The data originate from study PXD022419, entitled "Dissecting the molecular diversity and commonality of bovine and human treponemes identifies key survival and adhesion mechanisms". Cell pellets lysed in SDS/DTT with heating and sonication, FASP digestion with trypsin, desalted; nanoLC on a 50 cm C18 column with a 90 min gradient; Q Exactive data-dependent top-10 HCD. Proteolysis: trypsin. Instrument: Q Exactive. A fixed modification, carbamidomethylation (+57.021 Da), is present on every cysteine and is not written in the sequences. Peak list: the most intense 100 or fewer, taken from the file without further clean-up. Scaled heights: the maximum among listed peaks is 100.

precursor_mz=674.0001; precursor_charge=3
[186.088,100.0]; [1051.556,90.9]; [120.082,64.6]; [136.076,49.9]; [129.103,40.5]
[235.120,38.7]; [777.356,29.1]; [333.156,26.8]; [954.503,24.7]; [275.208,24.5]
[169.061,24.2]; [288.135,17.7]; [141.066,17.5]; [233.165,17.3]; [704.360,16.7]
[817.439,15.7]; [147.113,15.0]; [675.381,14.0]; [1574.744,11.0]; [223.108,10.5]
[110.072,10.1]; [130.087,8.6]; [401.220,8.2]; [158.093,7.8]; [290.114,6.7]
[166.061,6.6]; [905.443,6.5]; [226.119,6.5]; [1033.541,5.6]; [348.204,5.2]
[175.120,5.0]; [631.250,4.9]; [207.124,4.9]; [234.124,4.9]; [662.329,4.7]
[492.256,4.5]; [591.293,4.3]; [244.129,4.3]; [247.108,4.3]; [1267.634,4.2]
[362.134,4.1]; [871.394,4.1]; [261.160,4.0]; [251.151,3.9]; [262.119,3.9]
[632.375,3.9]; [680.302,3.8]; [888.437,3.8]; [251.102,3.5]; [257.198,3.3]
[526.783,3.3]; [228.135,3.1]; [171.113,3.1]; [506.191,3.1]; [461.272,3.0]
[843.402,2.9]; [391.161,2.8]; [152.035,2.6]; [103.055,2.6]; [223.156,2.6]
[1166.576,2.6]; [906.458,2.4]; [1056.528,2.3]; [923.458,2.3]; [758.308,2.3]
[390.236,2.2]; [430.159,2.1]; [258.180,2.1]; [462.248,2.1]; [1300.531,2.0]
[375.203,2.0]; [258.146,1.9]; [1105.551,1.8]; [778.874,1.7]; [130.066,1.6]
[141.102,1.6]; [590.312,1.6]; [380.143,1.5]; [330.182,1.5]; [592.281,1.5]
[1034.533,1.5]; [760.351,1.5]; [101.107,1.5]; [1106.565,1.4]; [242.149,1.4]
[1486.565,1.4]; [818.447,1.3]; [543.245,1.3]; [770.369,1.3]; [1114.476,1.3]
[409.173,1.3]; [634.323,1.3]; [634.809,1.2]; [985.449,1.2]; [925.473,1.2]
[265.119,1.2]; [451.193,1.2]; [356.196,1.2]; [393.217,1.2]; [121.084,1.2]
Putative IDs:
1. ANFLGSYTDPHINEADKK	near certain
Mods: none | Theoretical neutral mass: 2018.9698 Da | Precursor mass error: +4.3 ppm | Stretches of unproven order: A1-N2, G5-Y7
Assignments: y1 at 147.113, y2 at 275.208, y3 at 390.236, y4 at 461.272, y5 at 590.312, y6 at 704.360, y7 at 817.439, y8 at 954.503, y9 at 1051.556, y10 at 1166.576, y11 at 1267.634, y11^2 at 634.323, y14 at 1574.744, b2 at 186.088, b3 at 333.156, y1-H2O at 129.103, y1-NH3 at 130.087, y2-H2O at 257.198, y2-NH3 at 258.180, y9-H2O at 1033.541, y14-H2O^2 at 778.874, b2-NH3 at 169.061, a2 at 158.093, int. LG at 171.113, int. PH-CO at 207.124, int. SY-CO at 223.108, int. HI-CO at 223.156, int. IN at 228.135, int. FL-CO at 233.165, int. NF-CO at 234.124, int. PH at 235.120, int. DK at 244.129, int. YT-H2O at 247.108, int. SY at 251.102, int. HI at 251.151, int. LGS at 258.146, int. FL at 261.160, int. NF at 262.119, int. YT at 265.119, int. PHI at 348.204, int. YTD-H2O at 362.134, int. NFL at 375.203, int. YTD at 380.143, int. GSYT at 409.173, int. NEAD at 430.159, int. TDPH at 451.193, int. PHIN at 462.248, int. PHINE at 591.293, int. PHINEA at 662.329, immonium K at 101.107, immonium H at 110.072, immonium F at 120.082, immonium Y at 136.076, immonium F 13C at 121.084, y7 13C at 818.447